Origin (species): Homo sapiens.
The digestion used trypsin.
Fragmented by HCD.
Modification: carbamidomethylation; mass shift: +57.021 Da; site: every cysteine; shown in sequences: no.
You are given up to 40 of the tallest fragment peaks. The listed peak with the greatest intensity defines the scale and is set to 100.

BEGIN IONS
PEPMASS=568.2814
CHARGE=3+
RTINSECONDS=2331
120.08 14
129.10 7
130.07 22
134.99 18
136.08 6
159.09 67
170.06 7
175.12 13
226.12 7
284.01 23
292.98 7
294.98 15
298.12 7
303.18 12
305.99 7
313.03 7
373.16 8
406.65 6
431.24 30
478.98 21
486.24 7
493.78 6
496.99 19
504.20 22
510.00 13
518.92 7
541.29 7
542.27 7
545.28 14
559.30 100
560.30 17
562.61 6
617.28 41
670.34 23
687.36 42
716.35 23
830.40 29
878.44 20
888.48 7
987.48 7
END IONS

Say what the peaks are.
559.30 = y4, 159.09 = immonium W, 687.36 = y5, 617.28 = b5, 431.24 = y3, 830.40 = b7, 716.35 = b6, 670.34 = y5-NH3, 504.20 = b4, 175.12 = y1, 303.18 = y2, 373.16 = b3, 987.48 = y7, 541.29 = y4-H2O, 542.27 = y4-NH3, 226.12 = internal PQ, 562.61 = precursor-NH3^3

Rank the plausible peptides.
M(+15.99)PQMIVNWQQQQR (probable)